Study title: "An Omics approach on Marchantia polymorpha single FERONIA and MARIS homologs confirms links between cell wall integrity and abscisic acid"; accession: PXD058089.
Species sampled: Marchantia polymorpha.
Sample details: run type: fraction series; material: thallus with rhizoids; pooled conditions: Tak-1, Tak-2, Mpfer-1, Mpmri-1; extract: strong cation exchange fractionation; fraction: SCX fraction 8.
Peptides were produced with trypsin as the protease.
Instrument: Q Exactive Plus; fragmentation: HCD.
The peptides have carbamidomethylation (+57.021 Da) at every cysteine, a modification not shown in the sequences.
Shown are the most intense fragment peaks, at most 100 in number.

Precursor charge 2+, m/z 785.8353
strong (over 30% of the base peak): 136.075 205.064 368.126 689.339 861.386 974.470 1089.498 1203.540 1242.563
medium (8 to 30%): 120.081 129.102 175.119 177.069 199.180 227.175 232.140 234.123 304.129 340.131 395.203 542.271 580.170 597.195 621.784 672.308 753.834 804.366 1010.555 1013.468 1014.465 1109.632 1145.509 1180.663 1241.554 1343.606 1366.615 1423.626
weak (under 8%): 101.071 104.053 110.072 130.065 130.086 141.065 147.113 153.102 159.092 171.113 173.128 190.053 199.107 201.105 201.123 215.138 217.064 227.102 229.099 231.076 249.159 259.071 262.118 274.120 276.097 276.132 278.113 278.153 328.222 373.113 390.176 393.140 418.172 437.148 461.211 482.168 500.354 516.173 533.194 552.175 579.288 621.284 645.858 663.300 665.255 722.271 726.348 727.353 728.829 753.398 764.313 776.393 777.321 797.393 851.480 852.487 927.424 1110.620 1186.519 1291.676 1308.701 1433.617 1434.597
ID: M[+15.9949]GYNDLGDFFYGR - 99%
PTMs: oxidation on M1 | Elemental formula: C71H95N17O22S | Calculated mass: 1569.6558 Da | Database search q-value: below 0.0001 | Residues whose order the peaks leave open: none
Peak assignments:
  104.053 immonium M
  120.081 immonium F
  136.075 immonium Y
  141.065 b2-CH4SO
  171.113 internal LG
  175.119 y1
  177.069 a2
  205.064 b2
  232.140 y2
  278.113 internal YN
  304.129 b3-CH4SO
  340.131 a3
  368.126 b3
  393.140 internal YND
  395.203 y3
  418.172 b4-CH4SO
  482.168 b4
  542.271 y4
  580.170 b5-NH3
  597.195 b5
  672.308 y5-NH3
  689.339 y5
  753.834 precursor-CH4SO^2
  777.321 precursor-NH3^2
  804.366 y6
  861.386 y7
  974.470 y8
  1089.498 y9
  1186.519 y10-NH3
  1203.540 y10
  1366.615 y11
  1423.626 y12
Probably co-isolated: ILTPMSEAFFQER, charge 2, m/z 784.89; its peaks: b2 227.175, b3 328.222, y4 579.288, y6 797.393, y8 1013.468, y10 1241.554